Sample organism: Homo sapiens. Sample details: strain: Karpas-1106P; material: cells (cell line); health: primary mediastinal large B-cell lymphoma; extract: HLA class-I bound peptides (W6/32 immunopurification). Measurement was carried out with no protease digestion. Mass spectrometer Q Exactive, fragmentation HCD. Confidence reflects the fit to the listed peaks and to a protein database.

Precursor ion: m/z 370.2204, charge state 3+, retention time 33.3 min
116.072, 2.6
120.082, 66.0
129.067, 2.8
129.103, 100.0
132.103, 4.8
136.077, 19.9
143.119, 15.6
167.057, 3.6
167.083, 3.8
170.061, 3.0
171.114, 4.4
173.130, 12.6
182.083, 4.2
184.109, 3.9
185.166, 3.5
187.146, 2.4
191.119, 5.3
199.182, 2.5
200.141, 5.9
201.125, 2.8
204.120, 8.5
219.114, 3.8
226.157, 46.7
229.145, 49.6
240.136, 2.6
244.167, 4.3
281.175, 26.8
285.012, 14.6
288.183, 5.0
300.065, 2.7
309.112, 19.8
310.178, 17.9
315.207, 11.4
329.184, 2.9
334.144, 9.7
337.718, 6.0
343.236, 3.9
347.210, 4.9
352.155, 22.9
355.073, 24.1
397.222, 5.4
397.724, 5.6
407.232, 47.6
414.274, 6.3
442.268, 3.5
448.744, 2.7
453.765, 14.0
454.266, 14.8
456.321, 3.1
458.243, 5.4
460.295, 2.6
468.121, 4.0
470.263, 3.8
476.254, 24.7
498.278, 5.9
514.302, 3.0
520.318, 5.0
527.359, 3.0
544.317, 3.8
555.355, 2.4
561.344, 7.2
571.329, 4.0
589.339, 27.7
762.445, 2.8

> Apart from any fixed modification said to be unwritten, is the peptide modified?
No modification to report.

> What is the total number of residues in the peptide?
9 residues.

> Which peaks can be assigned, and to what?
120.082 -> imm. F; 136.077 -> imm. Y; 182.083 -> y(1); 191.119 -> a(2); 204.120 -> y(3)++; 219.114 -> b(2); 310.178 -> y(2); 329.184 -> int. AKE; 347.210 -> b(3); 407.232 -> y(3); 442.268 -> int. AKEI; 458.243 -> b(4)-H2O; 476.254 -> b(4); 520.318 -> y(4); 561.344 -> a(5); 571.329 -> b(5)-H2O; 589.339 -> b(5); 762.445 -> y(6)

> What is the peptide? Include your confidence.
FAKEILPKY (confidence 99%)

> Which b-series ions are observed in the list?
b2, b3, b4 and b5.

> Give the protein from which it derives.
Heat shock factor protein 2 (HSF2, Q03933), residues 44 to 52.